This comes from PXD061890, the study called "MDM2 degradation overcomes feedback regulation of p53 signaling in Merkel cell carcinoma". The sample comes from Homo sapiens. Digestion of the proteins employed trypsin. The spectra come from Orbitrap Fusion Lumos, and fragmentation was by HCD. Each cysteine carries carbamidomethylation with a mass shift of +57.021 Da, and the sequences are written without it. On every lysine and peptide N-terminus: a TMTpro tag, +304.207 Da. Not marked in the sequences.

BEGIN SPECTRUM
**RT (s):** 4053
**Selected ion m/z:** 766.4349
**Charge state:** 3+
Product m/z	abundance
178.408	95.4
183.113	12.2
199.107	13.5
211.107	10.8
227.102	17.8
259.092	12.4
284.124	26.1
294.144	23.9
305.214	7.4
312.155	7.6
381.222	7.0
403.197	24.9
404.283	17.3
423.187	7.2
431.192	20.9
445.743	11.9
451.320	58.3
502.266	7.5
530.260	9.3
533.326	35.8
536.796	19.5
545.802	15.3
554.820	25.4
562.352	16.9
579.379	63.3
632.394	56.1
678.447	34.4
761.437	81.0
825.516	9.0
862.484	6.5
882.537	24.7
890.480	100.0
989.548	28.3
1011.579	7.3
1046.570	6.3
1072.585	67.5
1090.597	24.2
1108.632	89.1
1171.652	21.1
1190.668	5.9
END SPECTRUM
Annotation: 451.320 y1 +K | 579.379 y2 +Q | 678.447 y3 +V | 825.516 y4 +F | 882.537 y5 +G | 1011.579 y6 +E | 1108.632 y7 +P | 554.820 y7++ | 404.283 b1 +V | 533.326 b2 +E | 632.394 b3 +V | 761.437 b4 +E | 890.480 b5 +E | 989.548 b6 +V | 1090.597 b7 +T | 562.352 y2-NH3 | 1190.668 y8-NH3 | 1072.585 b7-H2O | 1171.652 b8-H2O | 862.484 a5 | 199.107 internal PE-CO | 227.102 internal PE | 259.092 internal EE | 284.124 internal PEG | 431.192 internal PEGF | 530.260 internal PEGFV | 305.214 tag ion
Peptide matches:
  VEVEEVTVPEGFVQK [high]
Mods: only the fixed ones
Chemical formula: C92[13C]14H171N19[15N]4O32
Calculated monoisotopic mass: 2296.2812 Da
Precursor mass error: +0.7 ppm
Matched intensity: 78%
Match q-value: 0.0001
Protein match: L-fucose kinase (FCSK, Q8N0W3)
Species: Homo sapiens
Neutral mass: 2296.283 Da
Stretches of unproven order: none